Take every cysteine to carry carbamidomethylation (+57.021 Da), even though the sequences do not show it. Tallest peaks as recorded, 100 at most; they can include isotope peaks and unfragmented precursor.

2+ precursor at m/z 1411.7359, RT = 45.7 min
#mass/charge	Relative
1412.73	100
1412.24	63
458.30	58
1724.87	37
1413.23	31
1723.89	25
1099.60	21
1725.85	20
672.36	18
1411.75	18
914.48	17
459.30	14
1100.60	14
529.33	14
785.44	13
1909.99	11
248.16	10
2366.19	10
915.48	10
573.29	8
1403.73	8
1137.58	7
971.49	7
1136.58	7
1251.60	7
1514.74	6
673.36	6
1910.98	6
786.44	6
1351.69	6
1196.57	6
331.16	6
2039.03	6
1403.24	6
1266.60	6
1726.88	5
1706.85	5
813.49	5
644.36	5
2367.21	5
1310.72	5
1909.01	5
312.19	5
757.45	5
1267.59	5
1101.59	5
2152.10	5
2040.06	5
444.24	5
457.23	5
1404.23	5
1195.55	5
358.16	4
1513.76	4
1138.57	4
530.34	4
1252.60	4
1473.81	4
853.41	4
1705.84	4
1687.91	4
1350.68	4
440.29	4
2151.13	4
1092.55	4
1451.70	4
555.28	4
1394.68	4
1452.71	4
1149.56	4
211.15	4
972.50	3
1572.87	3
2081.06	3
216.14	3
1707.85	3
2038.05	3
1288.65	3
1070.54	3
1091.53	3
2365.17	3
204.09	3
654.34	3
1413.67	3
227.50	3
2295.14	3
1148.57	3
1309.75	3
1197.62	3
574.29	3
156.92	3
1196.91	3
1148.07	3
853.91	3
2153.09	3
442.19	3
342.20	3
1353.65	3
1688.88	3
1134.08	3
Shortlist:
- SKDIEVLEGKPIYVDCYGNLAPLTK: very high, 99%
Formula: C127H204N30O40S; Theoretical neutral mass: 2821.4572 Da; Backbone bonds with an ion: 17 of 24; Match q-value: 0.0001; Taxon: Bos taurus; Neutral mass: 2821.457 Da; Order not fixed by the main ion series: S1-K2, P11-I12, C16-Y17, G18-L20, P22-L23, T24-K25
What each peak is:
y2: 248.16
y4: 458.30
y5: 529.33
y8: 813.49
y10: 1136.58
y11: 1251.60
y12: 1350.68
y13: 1513.76
y15: 1723.89
y17: 1909.01
y18: 2038.05
y19: 2151.13
b2: 216.14
b3: 331.16
b4: 444.24
b5: 573.29
b6: 672.36
b7: 785.44
b8: 914.48
b9: 971.49
b10: 1099.60
b12: 1309.75
b21: 2365.17
y4-H2O: 440.29
y15-H2O: 1705.84
y15-NH3: 1706.85
b5-H2O: 555.28
b6-H2O: 654.34
b20-H2O 2+: 1138.57
a6: 644.36
parent-NH3 2+: 1403.24
PI internal: 211.15
PLT internal: 312.19
IEV internal: 342.20
DIE internal: 358.16
DIEV internal: 457.23
y4 isotope: 459.30
y5 isotope: 530.34
b5 isotope: 574.29
b6 isotope: 673.36
b7 isotope: 786.44
b8 isotope: 915.48
b9 isotope: 972.50
b10 isotope: 1100.60
y10 isotope: 1137.58
y11 isotope: 1252.60
y12 isotope: 1351.69
y15-NH3 isotope: 1707.85

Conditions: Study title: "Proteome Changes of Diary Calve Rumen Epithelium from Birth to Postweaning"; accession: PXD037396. The sample was taken from Bos taurus. Experimental condition: strain: Holstein; material: rumen epithelium. Protein digestion was performed with trypsin. MS2 spectra: HCD, acquired on Q Exactive HF.